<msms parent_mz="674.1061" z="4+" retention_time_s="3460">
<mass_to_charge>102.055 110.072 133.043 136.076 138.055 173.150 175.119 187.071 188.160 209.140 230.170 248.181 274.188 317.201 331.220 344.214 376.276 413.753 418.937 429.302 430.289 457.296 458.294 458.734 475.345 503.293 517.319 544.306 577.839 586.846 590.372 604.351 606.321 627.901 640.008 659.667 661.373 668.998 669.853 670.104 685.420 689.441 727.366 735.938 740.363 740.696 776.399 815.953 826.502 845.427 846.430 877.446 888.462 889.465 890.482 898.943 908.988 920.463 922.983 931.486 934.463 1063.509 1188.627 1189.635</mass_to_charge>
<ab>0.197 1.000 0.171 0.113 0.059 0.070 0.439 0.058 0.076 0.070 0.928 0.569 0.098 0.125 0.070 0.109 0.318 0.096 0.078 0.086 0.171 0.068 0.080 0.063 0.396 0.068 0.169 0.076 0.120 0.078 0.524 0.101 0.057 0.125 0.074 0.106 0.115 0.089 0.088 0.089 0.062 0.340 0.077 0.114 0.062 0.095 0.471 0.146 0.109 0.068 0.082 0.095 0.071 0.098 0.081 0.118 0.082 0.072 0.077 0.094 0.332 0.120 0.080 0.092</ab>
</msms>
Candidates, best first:
1) [TMT6plex]-SLSSGDTGEC[Carbamidomethyl]TDK[TMT6plex]AHVDVK[TMT6plex] (confidence 0.99)
Elemental formula: C104[13C]12H192N27[15N]3O40S; Theoretical neutral mass: 2692.3946 Da; Matched intensity: 70%; Neutral mass: 2692.395 Da; Residues the ladder does not order: none
Ions assigned: 102.055 is imm(E), 110.072 is imm(H), 133.043 is imm(C(cam)), 187.071 is int GE, 230.170 is whole tag, 317.201 is b1, 376.276 is y1, 413.753 is y5++, 418.937 is y7+++, 429.302 is int K[TMT6plex]A, 430.289 is b2, 475.345 is y2, 517.319 is b3, 544.306 is y10+++, 590.372 is y3, 604.351 is b4, 606.321 is y12+++, 627.901 is y7++, 640.008 is y13+++, 661.373 is b5, 668.998 is b15+++, 669.853 is parent-NH3++++, 670.104 is parent-NH3++++ isotope, 685.420 is y8++, 689.441 is y4, 735.938 is y9++, 740.363 is b17+++, 740.696 is b17+++ isotope, 776.399 is b6, 815.953 is y10++, 826.502 is y5, 877.446 is b7, 898.943 is b13++, 908.988 is y12++, 934.463 is b8, 1063.509 is b9

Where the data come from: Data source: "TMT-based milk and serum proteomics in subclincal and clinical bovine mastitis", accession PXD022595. The sample derives from Bos taurus. The peptides result from digestion with trypsin. Data were collected on Q Exactive.